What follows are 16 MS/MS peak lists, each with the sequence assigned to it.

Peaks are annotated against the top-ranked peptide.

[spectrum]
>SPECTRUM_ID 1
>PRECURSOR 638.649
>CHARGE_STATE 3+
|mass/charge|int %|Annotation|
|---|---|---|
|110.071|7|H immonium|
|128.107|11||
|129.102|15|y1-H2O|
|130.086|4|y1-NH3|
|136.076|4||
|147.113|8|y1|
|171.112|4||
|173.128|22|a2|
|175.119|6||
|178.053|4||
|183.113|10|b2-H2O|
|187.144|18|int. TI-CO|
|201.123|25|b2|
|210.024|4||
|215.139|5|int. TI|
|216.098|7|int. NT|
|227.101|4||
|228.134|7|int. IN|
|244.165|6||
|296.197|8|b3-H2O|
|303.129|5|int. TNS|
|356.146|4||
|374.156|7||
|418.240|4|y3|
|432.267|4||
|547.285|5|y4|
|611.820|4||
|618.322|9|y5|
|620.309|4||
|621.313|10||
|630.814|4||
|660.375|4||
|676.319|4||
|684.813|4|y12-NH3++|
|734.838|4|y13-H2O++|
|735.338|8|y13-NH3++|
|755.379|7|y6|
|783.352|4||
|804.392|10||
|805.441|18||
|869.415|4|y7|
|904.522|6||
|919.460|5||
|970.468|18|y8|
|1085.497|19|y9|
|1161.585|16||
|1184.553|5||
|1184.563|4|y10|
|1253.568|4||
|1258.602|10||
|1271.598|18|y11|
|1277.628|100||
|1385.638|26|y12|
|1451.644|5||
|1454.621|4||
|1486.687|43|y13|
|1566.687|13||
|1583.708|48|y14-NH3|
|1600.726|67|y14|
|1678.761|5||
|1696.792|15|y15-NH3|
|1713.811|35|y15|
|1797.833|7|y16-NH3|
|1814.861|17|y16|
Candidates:
1) VTINTNSVDTNHAERDK (prob. 99%)
Share of listed intensity explained: 63% | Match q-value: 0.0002 | Order not fixed by the main ion series: R15-D16

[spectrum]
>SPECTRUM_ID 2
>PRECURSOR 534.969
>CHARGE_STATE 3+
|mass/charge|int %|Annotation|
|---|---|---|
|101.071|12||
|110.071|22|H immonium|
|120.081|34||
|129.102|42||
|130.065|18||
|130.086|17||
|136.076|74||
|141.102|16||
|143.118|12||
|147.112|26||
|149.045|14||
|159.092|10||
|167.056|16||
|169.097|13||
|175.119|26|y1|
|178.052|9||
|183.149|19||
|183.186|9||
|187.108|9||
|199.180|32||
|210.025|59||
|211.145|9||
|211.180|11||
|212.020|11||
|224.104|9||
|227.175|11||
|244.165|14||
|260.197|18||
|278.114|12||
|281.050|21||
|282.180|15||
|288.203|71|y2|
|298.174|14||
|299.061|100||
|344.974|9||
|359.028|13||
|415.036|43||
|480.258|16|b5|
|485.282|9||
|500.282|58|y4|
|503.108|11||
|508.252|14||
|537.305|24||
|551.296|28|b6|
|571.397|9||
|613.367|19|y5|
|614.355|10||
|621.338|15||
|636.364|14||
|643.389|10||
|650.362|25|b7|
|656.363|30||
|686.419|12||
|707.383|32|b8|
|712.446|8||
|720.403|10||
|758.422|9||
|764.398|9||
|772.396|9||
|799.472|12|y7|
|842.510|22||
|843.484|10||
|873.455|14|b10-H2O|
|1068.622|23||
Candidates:
1) SLHAAAVGPSVLPDLR (prob. 99%)
Share of listed intensity explained: 24% | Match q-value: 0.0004 | Order not fixed by the main ion series: S1-A5, S10-V11, P13-D14

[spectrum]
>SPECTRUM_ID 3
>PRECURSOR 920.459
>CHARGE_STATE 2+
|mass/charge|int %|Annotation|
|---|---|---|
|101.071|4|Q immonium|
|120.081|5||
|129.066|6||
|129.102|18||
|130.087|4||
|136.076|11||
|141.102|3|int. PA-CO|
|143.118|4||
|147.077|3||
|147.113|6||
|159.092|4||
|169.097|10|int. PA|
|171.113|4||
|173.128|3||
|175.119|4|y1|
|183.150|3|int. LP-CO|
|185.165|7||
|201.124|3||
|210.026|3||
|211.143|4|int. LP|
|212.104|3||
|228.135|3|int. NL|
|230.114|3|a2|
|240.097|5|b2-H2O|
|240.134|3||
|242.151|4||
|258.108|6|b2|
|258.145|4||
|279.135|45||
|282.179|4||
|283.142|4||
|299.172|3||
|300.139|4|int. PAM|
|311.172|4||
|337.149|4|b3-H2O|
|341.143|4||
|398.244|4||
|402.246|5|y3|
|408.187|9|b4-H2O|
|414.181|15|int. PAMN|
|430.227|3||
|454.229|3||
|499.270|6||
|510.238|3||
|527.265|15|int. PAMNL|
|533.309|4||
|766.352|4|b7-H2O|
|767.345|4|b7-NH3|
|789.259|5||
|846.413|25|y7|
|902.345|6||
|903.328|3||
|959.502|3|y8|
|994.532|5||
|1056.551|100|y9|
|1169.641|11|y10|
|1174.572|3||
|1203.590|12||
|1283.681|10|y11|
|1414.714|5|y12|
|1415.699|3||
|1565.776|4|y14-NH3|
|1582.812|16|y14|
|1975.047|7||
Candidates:
1) EQPAMNLPLPMTDNIR (prob. 99%)
Share of listed intensity explained: 55% | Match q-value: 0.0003 | Order not fixed by the main ion series: E1-Q2, P3-A4, P10-D13, N14-I15

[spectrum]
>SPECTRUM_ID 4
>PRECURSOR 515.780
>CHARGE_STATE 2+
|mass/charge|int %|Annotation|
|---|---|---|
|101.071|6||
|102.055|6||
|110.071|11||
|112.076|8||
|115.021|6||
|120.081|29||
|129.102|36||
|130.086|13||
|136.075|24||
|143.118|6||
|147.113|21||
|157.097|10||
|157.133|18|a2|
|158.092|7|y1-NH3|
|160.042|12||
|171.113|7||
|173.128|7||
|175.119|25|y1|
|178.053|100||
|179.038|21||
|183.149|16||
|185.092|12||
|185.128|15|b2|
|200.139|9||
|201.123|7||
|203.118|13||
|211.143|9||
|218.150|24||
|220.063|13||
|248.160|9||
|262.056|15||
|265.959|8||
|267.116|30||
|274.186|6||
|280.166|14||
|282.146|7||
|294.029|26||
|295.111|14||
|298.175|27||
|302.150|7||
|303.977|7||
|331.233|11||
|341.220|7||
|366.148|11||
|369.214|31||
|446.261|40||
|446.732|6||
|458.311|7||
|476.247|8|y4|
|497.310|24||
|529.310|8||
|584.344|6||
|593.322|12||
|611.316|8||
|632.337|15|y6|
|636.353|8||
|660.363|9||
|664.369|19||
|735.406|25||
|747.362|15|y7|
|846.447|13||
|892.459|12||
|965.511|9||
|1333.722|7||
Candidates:
1) LAVDGVSVDR (prob. 90%)
Share of listed intensity explained: 11% | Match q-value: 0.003 | Order not fixed by the main ion series: L1-A2, G5-V6, S7-D9

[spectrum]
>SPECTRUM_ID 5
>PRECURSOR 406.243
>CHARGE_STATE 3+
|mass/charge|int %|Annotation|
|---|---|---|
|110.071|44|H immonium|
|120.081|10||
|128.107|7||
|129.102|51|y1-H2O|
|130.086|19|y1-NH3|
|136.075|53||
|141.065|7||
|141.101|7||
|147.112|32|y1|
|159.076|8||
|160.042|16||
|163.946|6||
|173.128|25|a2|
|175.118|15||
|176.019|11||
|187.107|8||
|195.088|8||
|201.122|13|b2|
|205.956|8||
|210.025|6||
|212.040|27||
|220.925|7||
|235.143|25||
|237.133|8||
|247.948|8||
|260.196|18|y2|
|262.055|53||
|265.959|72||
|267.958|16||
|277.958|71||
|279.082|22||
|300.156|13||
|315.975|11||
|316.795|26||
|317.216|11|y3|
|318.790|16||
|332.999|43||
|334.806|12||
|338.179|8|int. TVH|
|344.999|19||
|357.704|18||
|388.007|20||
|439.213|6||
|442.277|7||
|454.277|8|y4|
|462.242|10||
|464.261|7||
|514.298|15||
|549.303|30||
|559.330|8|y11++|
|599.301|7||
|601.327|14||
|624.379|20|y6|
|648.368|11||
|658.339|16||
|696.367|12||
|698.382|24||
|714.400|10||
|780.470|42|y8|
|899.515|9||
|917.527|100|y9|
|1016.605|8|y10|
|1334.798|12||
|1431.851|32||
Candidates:
1) VTVHGVGLHGLK (prob. 99%)
Share of listed intensity explained: 32% | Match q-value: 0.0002 | Order not fixed by the main ion series: G5-V6, G7-L8

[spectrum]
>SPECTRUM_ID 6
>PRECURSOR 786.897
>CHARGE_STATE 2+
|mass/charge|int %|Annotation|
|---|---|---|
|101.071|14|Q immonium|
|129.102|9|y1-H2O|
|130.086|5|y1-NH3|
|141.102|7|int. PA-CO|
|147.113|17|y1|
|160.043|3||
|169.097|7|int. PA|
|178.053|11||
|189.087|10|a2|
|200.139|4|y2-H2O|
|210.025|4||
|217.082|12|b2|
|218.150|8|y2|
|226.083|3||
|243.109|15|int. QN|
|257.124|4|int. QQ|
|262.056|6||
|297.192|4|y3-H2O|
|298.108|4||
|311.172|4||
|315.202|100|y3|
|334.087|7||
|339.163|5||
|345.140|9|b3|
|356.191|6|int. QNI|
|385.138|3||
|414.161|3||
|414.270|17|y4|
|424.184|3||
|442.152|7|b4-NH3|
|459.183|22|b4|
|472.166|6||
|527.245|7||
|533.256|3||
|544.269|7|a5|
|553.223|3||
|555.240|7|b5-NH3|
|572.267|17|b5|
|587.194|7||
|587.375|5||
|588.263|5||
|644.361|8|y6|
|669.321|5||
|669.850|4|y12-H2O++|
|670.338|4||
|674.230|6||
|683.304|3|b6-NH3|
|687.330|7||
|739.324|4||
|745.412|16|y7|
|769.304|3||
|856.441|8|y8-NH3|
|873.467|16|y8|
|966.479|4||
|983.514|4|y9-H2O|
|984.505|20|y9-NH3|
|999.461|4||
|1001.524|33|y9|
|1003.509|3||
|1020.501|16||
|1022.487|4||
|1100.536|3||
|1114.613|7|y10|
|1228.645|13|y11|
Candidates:
1) SEQNIQQTTEVPAK (prob. 99%)
Share of listed intensity explained: 74% | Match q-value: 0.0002 | Order not fixed by the main ion series: S1-E2, T9-E10

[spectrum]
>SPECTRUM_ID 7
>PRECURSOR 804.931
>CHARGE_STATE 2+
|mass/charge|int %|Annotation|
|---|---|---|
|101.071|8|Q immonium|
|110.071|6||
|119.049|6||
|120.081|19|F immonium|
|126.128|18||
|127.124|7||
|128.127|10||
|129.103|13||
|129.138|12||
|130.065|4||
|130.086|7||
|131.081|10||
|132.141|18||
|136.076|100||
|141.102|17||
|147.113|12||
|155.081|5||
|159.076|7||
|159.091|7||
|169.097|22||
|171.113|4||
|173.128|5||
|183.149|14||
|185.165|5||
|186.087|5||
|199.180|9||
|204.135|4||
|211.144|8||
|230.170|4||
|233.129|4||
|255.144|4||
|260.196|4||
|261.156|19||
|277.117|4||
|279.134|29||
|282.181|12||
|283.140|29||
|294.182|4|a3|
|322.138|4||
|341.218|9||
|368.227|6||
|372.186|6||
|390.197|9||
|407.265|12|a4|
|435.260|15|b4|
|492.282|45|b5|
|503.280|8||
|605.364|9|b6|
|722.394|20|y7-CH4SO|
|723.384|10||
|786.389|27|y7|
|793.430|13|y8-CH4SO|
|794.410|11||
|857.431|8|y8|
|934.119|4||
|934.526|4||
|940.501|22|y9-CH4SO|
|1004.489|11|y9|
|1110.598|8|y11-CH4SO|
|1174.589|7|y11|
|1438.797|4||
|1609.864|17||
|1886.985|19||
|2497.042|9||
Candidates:
1) [Gln->pyro-Glu]-QPLIGLFAPGNM[Oxidation]PVR (prob. 90%)
Share of listed intensity explained: 29% | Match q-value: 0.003 | Order not fixed by the main ion series: Q1-I4, P9-R15

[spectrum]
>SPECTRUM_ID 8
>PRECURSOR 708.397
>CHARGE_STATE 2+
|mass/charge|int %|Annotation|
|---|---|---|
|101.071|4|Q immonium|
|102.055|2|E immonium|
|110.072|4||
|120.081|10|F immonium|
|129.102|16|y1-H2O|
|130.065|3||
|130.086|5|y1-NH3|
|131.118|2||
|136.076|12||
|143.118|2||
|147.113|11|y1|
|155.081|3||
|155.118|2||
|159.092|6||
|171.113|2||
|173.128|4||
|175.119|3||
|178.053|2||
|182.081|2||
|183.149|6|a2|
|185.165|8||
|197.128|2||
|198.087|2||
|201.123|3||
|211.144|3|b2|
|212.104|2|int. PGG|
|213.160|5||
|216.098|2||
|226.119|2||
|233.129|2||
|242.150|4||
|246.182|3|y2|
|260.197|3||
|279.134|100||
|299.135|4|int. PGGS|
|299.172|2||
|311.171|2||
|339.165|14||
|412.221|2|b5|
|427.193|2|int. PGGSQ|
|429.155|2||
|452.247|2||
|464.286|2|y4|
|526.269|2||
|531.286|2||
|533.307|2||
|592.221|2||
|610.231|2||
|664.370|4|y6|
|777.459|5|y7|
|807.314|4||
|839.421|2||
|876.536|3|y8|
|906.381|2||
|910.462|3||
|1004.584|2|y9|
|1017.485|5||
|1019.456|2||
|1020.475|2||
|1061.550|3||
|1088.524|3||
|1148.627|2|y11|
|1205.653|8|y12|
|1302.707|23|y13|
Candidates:
1) LPGGSQVLAEAFVK (prob. 99%)
Share of listed intensity explained: 33% | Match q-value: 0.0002 | Order not fixed by the main ion series: G4-S5, A9-E10, A11-F12

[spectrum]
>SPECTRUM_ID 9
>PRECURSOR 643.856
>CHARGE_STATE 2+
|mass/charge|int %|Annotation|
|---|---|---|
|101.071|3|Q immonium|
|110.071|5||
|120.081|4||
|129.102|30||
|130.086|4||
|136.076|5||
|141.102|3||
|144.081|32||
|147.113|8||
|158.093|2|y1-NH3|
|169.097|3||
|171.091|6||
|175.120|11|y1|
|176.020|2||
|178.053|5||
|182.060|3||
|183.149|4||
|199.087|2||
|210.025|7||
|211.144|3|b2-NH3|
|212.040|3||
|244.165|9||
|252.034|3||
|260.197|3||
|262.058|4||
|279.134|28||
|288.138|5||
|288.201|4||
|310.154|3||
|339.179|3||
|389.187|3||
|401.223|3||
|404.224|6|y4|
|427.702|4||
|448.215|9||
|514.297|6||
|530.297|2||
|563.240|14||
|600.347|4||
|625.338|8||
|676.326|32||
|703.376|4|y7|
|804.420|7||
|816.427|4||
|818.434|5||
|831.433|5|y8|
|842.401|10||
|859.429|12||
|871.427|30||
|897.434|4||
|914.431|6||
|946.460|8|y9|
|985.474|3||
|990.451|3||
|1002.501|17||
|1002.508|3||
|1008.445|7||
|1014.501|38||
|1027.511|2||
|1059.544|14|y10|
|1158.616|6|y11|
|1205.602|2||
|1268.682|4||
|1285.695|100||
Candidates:
1) KVIDQALDAGTR (prob. 90%)
Share of listed intensity explained: 10% | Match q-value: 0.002 | Order not fixed by the main ion series: A6-D8, A9-T11

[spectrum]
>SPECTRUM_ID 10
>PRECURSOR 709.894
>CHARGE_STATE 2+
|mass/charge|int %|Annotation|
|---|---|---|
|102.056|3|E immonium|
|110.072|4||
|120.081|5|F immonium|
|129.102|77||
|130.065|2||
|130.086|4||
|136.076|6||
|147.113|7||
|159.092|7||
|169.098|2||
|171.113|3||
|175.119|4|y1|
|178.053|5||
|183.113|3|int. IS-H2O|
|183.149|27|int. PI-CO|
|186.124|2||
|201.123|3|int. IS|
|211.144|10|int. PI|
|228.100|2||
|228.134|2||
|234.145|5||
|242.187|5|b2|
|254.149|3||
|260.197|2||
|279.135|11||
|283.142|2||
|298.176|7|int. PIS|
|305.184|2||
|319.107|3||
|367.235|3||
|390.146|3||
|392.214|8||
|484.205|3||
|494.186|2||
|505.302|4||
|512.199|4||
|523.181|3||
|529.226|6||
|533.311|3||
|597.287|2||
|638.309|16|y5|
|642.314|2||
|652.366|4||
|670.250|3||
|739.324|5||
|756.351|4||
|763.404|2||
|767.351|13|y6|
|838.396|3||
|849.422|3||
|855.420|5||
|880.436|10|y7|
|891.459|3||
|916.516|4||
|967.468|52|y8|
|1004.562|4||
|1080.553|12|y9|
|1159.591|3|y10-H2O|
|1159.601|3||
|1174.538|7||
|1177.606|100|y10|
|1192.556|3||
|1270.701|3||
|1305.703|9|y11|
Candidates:
1) IKPISLEGMFQR (prob. 99%)
Share of listed intensity explained: 53% | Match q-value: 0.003 | Order not fixed by the main ion series: G8-Q11

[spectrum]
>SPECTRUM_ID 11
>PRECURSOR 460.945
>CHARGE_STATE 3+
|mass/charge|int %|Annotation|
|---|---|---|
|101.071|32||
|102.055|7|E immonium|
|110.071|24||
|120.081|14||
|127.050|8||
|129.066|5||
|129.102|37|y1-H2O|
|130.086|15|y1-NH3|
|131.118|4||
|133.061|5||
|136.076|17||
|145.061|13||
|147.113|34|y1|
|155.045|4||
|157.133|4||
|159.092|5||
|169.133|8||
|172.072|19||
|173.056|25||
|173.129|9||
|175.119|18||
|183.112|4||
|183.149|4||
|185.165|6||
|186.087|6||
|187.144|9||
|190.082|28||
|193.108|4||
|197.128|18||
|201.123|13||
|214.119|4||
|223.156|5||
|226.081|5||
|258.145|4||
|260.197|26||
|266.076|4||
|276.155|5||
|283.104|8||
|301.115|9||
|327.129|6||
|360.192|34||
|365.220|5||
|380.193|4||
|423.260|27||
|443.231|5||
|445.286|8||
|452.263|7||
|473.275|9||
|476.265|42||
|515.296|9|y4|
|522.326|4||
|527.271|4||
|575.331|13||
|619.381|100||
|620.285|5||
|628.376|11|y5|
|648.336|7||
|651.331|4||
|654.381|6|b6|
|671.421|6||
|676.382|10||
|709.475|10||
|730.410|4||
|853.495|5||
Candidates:
1) KVIPSEVIDRPK (prob. 90%)
Share of listed intensity explained: 15% | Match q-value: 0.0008 | Order not fixed by the main ion series: K1-E6, D9-P11

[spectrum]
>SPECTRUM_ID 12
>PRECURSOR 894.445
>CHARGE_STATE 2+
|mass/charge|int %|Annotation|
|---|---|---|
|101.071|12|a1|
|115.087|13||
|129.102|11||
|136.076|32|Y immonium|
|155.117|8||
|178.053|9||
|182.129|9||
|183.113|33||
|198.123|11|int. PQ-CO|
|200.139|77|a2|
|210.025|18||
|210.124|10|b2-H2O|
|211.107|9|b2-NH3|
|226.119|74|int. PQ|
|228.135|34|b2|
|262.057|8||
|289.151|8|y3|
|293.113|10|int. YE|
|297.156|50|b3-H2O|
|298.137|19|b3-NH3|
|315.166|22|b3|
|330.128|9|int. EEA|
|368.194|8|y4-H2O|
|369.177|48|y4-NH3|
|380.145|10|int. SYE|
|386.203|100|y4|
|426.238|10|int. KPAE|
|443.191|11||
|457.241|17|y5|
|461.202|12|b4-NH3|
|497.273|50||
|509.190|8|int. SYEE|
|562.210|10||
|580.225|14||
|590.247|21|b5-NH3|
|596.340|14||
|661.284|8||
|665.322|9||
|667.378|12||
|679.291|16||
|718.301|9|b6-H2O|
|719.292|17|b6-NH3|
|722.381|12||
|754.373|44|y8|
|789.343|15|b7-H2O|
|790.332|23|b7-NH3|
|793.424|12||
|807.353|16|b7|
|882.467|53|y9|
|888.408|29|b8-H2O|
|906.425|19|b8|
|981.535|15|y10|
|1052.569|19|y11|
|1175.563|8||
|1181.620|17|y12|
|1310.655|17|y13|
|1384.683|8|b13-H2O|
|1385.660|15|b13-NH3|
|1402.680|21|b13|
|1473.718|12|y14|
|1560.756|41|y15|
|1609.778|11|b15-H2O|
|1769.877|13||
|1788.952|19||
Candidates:
1) QVSYEEAVKPAEAPQAA (prob. 99%)
Share of listed intensity explained: 76% | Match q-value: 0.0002 | Order not fixed by the main ion series: Q1-V2, P10-E12, Q15-A17

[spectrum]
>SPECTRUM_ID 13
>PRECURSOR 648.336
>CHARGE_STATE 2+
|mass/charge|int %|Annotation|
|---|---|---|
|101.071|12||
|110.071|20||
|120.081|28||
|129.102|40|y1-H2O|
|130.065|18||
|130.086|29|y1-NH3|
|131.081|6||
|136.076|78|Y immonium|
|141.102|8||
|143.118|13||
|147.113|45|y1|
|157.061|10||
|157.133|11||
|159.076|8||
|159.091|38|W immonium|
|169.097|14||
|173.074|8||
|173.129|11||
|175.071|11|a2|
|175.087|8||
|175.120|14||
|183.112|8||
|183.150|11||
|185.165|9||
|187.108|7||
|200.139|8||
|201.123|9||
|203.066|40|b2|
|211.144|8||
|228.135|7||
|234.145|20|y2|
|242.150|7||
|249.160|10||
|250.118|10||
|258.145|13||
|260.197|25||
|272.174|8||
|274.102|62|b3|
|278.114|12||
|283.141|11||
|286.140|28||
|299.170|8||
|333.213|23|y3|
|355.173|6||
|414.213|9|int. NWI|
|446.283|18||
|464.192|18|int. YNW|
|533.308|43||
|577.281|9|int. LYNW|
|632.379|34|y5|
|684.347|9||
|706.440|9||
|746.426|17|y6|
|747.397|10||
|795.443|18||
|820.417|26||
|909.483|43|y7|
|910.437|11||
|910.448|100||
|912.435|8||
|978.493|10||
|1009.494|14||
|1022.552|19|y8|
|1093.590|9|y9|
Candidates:
1) SDALYNWIVSK (prob. 99%)
Share of listed intensity explained: 45% | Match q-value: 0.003 | Order not fixed by the main ion series: S1-D2, W7-I8

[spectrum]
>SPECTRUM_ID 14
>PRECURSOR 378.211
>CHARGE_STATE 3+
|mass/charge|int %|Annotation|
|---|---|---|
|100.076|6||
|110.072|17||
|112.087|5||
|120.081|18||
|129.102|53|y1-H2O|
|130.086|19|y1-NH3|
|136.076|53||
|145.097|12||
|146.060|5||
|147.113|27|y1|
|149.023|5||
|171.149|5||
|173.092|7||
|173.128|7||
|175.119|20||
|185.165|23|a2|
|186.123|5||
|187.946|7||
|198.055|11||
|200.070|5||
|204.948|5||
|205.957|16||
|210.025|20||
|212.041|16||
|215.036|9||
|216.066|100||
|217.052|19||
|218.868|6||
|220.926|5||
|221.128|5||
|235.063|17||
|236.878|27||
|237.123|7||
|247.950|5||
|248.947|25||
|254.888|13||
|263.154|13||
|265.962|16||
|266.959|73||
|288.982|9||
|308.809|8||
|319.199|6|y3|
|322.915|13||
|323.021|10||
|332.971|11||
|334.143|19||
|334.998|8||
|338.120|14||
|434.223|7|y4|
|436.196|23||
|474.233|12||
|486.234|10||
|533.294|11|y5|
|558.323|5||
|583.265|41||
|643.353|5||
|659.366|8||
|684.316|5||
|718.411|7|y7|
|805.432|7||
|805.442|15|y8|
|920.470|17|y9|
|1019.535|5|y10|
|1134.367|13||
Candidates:
1) LVDSGKVDTAK (prob. 90%)
Share of listed intensity explained: 19% | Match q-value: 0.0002 | Order not fixed by the main ion series: G5-K6, T9-A10

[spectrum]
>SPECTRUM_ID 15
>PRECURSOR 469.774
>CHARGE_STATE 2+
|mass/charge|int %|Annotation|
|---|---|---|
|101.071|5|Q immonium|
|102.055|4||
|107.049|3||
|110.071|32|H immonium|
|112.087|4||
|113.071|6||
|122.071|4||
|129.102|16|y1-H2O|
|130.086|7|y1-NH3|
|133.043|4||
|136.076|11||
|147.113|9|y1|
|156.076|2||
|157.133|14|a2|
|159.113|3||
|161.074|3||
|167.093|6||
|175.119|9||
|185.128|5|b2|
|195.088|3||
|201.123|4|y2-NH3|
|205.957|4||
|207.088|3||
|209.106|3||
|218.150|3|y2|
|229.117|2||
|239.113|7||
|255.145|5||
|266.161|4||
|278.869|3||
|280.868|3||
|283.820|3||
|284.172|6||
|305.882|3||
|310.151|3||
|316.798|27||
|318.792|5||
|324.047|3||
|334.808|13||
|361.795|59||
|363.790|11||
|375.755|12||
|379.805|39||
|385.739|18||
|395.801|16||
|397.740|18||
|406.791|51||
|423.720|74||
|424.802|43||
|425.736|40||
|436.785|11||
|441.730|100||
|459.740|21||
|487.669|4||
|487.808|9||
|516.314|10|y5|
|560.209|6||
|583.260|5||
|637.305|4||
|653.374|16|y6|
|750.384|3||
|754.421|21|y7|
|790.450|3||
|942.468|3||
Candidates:
1) AITHAVQAK (prob. 98%)
Share of listed intensity explained: 17% | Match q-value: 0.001 | Order not fixed by the main ion series: A1-I2, A5-Q7

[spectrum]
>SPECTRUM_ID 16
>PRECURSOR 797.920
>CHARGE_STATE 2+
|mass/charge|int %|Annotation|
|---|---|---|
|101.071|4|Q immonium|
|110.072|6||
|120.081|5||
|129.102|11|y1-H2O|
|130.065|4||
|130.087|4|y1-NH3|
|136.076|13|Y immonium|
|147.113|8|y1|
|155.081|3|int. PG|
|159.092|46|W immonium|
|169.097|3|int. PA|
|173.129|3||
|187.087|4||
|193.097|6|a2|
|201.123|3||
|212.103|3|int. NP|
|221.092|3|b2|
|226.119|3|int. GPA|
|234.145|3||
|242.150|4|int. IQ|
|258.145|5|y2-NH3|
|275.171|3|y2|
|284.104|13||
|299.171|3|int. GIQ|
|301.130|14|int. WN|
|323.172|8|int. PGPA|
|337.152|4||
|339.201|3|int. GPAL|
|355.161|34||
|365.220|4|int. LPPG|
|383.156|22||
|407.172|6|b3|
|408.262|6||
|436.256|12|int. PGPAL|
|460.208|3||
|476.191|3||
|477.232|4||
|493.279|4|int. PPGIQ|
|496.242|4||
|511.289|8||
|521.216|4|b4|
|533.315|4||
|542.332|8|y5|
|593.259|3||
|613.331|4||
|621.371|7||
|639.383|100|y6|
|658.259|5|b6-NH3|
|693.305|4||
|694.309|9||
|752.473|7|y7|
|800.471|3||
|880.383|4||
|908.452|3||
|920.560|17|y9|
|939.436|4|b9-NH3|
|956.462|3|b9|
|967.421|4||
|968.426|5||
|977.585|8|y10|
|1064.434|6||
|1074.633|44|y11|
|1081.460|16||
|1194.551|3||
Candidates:
1) GYWNPGPALPPGIQK (prob. 99%)
Share of listed intensity explained: 65% | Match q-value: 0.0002 | Order not fixed by the main ion series: G1-Y2, P7-A8, P11-I13

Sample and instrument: Enzyme used for proteolysis: trypsin. Processing: isotope clusters collapsed and converted to charge 1; other peaks left as measured.